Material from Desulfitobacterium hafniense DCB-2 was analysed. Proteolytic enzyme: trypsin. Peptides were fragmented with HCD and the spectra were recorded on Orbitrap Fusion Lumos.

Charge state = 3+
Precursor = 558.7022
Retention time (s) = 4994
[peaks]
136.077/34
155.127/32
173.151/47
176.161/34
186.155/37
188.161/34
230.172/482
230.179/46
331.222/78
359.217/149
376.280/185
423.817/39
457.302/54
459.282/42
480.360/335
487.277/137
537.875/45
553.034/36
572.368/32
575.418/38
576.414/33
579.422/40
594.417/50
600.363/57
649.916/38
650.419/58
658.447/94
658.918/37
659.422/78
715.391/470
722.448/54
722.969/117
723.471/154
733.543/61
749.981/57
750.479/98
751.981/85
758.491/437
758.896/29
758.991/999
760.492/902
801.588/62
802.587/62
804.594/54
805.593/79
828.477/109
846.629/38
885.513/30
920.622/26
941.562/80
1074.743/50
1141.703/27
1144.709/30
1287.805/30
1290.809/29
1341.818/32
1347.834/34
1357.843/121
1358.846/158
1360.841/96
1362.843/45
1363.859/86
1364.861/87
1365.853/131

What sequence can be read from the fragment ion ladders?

The precursor ion (m/z 558.7022, charge 3+) has a neutral mass of 1673.085 Da.

y ladder (C-terminus first), start = water + proton (19.018):
y1 376.280: +357.262 = K(+229.16)
y2 733.543: +357.263 = K(+229.16)
y3 846.629: +113.086 = L/I
y5 1074.743: +228.114 = a gap that could be D + L/I, or E + V
Subtract the last y ion from the whole peptide (MH+): 599.35 = a gap that this step does not resolve

b ions, from the N-terminus, starting at a proton (1.007):
b1 359.217: +358.210 = E with the terminal +229.16
b2 487.277: +128.060 = Q
b3 600.363: +113.086 = L/I
b4 715.391: +115.028 = D
b5 828.477: +113.086 = L/I
b6 941.562: +113.085 = L/I
Subtracting water and the last b ion from MH+: 714.52 = a gap consistent with K(+229.16) + K(+229.16)

The matched peptide reads (+229.16)-EQLDLLK(+229.16)K(+229.16) and has a calculated mass of 1673.070 Da. The mass differences alone cannot distinguish L from I.

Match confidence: confident, 99%
Peak assignments: 376.280: y(1) | 733.543: y(2) | 846.629: y(3) | 423.817: y(3)++ | 480.360: y(4)++ | 1074.743: y(5) | 537.875: y(5)++ | 594.417: y(6)++ | 658.447: y(7)++ | 359.217: b(1) | 487.277: b(2) | 600.363: b(3) | 715.391: b(4) | 828.477: b(5) | 941.562: b(6) | 649.916: b(7)++ | 331.222: a(1) | 459.282: a(2) | 572.368: a(3) | 553.034: prec-NH3+++ | 230.172: tag ion | 650.419: b(7)++ isotope